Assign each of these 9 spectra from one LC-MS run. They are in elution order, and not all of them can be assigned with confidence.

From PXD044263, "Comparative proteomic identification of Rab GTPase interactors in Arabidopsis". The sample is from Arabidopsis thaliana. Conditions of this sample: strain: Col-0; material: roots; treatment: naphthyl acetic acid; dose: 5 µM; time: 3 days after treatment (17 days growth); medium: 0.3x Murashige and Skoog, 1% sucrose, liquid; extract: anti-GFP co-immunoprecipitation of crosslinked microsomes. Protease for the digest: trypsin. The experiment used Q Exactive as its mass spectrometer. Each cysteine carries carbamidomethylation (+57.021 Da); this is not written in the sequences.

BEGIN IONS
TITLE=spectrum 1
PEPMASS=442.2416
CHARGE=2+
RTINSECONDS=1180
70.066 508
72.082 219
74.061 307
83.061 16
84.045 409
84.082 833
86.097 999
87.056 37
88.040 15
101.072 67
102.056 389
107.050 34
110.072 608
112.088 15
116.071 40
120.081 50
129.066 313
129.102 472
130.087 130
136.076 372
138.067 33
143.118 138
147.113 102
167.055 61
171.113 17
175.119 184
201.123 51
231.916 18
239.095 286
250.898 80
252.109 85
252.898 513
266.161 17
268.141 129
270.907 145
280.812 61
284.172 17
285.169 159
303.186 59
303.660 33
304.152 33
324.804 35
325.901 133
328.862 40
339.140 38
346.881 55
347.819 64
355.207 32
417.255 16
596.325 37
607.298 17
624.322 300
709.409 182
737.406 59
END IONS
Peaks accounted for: none made
Suggested sequence: unidentified
Measured neutral mass: 882.469 Da

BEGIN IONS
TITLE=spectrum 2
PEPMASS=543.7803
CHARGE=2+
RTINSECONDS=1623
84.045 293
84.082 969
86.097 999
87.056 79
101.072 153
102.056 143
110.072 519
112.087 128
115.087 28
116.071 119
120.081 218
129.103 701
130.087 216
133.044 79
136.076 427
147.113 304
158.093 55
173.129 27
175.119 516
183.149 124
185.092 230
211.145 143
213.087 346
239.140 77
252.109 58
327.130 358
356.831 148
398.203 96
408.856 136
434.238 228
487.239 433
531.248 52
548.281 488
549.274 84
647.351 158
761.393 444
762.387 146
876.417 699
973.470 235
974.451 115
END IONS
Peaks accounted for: 175.119 (y1), 434.238 (y4), 548.281 (y5), 647.351 (y6), 761.393 (y7), 876.417 (y8), 973.470 (y9), 487.239 (y9^2), 211.145 (b2), 158.093 (y1-17), 531.248 (y5-17), 183.149 (a2), 185.092 (int(PD-28)), 213.087 (int(PD)), 327.130 (int(PDN)), 86.097 (Imm-L/I), 87.056 (Imm-N), 112.087 (Imm-R-17)
Suggested sequence: IPDNVNSATR - confident, 99%
Precursor error: -0.4 ppm
Intensity explained: 53%
Measured neutral mass: 1085.546 Da

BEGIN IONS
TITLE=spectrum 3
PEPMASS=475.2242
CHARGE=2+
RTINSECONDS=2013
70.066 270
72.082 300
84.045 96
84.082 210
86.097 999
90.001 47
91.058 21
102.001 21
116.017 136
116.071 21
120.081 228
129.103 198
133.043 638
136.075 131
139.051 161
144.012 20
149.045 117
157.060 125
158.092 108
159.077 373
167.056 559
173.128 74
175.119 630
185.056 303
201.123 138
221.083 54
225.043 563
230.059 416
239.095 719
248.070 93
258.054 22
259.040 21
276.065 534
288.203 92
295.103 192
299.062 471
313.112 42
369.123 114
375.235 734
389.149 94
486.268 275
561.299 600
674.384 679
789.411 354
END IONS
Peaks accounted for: 175.119 (y1), 561.299 (y4), 674.384 (y5), 789.411 (y6), 276.065 (b2), 389.149 (b3), 158.092 (y1-17), 258.054 (b2-18), 133.043 (a1), 248.070 (a2), 84.045 (Imm-E-18), 84.082 (Imm-K-17), 86.097 (Imm-L/I)
Suggested sequence: CDLEKER - possible, 60%
Measured neutral mass: 948.434 Da

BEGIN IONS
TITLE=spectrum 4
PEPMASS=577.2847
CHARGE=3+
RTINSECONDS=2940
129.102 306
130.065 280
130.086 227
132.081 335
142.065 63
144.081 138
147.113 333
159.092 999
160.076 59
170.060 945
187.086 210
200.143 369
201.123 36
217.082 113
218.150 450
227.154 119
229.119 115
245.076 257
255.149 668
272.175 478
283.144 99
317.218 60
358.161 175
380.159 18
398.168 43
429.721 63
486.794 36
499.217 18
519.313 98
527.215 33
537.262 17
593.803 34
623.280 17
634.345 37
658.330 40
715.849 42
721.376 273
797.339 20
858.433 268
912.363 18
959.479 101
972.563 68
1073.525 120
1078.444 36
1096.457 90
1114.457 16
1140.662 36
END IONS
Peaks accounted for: 147.113 (y1), 218.150 (y2), 317.218 (y3), 519.313 (y5), 634.345 (y6), 721.376 (y7), 858.433 (y8), 429.721 (y8^2), 959.479 (y9), 1073.525 (y10), 537.262 (y10^2), 593.803 (y11^2), 658.330 (y12^2), 715.849 (y13^2), 129.102 (y1-18), 130.086 (y1-17), 201.123 (y2-17), 272.175 (a2), 217.082 (int(DT)), 229.119 (int(LD)), 245.076 (int(DE)), 358.161 (int(LDE)), 159.092 (Imm-W)
Suggested sequence: WLDELNTHSDTTVAK - confident, 99%
Precursor error: +0.2 ppm
Intensity explained: 55%
From protein: Ras-related protein RABA5c (RABA5C, P28187)
Protein's organism: Arabidopsis thaliana
Measured neutral mass: 1728.832 Da

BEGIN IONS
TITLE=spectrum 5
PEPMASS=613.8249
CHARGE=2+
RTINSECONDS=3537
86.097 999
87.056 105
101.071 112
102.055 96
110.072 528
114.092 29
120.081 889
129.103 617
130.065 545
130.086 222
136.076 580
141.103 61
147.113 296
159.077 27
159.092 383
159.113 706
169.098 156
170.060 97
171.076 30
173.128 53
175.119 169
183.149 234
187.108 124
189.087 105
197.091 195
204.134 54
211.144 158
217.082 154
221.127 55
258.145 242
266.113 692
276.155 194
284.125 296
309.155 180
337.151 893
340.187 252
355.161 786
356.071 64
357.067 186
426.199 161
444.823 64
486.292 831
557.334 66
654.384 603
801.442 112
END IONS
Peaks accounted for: none made
Suggested sequence: no confident match
Measured neutral mass: 1225.635 Da

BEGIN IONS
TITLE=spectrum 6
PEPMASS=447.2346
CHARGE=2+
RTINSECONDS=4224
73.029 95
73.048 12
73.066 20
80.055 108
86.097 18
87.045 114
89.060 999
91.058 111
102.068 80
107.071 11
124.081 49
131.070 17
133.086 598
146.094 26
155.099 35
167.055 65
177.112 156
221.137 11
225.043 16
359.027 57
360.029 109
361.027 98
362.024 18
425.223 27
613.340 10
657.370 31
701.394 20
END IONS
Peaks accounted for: none made
Suggested sequence: no reliable match
Measured neutral mass: 892.455 Da

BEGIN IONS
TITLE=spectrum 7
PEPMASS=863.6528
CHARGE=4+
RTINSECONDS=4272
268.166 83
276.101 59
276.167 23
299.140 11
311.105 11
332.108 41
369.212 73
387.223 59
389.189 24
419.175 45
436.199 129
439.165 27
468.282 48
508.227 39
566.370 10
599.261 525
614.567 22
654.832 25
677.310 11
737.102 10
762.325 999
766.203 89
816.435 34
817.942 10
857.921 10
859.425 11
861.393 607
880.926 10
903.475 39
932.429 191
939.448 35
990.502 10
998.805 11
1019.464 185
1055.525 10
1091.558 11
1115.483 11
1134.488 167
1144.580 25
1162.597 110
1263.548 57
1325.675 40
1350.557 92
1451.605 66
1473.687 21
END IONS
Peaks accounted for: none made
Suggested sequence: no confident match
Measured neutral mass: 3450.582 Da

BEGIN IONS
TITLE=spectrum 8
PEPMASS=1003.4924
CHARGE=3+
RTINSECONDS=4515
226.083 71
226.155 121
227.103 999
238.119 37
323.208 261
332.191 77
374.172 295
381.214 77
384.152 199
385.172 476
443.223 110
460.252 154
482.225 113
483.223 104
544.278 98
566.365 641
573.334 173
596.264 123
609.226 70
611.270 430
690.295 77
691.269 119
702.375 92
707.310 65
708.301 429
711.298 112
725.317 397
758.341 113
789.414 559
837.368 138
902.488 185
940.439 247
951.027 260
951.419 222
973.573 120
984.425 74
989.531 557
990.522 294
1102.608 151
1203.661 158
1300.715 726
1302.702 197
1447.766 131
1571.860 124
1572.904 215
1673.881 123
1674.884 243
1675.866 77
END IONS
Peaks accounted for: 332.191 (y3), 460.252 (y4), 573.334 (y5), 702.375 (y6), 789.414 (y7), 902.488 (y8), 989.531 (y9), 1102.608 (y10), 1203.661 (y11), 1300.715 (y12), 1447.766 (y13), 1673.881 (y15), 725.317 (b8), 951.419 (b10), 443.223 (y4-17), 226.083 (b3-17), 609.226 (b7-17), 707.310 (b8-18), 708.301 (b8-17), 227.103 (int(PE)), 374.172 (int(PEF)), 384.152 (int(PGND)), 385.172 (int(EPSA)), 482.225 (int(PEPSA)), 483.223 (int(PGNDV)), 611.270 (int(PEPSAE)), 1674.884 (y15+i)
Suggested sequence: NAGPGNDVPEPSAEPEFPTLSLSEIQNAK - confident, 99%
Precursor error: +4.7 ppm
Intensity explained: 67%
Measured neutral mass: 3007.455 Da

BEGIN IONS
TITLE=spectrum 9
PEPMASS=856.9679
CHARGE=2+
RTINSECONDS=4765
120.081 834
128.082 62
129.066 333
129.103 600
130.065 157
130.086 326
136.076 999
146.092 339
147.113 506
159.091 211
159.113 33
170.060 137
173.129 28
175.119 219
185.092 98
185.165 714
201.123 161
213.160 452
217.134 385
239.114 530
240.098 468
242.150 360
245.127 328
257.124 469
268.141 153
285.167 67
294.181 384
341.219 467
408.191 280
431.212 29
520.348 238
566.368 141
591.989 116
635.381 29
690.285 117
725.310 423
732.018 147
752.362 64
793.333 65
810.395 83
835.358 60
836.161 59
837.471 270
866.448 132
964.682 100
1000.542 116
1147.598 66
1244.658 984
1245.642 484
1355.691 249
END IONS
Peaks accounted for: 147.113 (y1), 294.181 (y2), 520.348 (y4), 635.381 (y5), 837.471 (y7), 1000.542 (y8), 1147.598 (y9), 1244.658 (y10), 213.160 (b2), 341.219 (b3), 129.103 (y1-18), 130.086 (y1-17), 1355.691 (y11-17), 185.165 (a2), 217.134 (int(PF-28)), 242.150 (int(LQ)), 245.127 (int(PF)), 257.124 (int(QQ)), 408.191 (int(PFY)), 431.212 (int(TTDL)), 725.310 (int(PFYTTD)), 120.081 (Imm-F), 136.076 (Imm-Y)
Suggested sequence: VLQQPFYTTDLLFK - confident, 99%
Precursor error: +1.6 ppm
Intensity explained: 68%
Measured neutral mass: 1711.921 Da